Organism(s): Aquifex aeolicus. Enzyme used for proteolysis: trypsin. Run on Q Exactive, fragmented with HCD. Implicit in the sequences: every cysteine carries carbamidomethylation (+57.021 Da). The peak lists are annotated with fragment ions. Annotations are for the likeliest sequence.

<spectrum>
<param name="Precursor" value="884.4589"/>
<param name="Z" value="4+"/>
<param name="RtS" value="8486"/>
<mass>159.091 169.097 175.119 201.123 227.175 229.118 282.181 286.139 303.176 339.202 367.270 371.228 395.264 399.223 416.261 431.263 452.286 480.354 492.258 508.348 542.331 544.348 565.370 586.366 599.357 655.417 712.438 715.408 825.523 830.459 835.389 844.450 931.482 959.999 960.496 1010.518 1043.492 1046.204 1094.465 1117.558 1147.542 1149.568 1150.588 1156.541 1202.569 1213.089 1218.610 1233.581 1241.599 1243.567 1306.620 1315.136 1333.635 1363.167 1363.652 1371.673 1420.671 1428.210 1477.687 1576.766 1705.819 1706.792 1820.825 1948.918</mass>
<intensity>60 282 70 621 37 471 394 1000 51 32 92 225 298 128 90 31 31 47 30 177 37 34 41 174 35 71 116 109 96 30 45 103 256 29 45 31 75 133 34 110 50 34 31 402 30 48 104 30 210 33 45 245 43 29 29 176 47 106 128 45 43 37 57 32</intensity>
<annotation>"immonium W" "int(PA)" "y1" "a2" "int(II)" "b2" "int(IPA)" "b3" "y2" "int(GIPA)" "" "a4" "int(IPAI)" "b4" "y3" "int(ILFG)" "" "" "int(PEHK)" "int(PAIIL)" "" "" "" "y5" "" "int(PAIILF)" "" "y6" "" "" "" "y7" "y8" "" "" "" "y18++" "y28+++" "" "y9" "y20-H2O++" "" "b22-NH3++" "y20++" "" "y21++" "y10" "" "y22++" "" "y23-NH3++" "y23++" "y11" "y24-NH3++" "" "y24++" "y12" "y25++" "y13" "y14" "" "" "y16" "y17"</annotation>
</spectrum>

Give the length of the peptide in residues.
Length: 32 residues.

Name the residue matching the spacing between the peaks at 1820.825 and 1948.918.
A difference of 128.093 is observed; it matches lysine (K), residue mass 128.095.

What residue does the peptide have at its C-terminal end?
It is arginine (R).

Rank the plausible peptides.
DLGIPAIILFGIPEHKDEVGSDTWSEEGIIQR - 99%

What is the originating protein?
Delta-aminolevulinic acid dehydratase (hemB, O67876), residues 73 to 104.

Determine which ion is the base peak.
The signal at m/z 286.139 is annotated b3: the first 3 residues (DLG), charge 1+.

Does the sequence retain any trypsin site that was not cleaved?
1: after K16.

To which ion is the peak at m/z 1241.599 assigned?
m/z 1241.599, ion y22++, the last 22 residues (GIPEHKDEVGSDTWSEEGIIQR), charge 2+.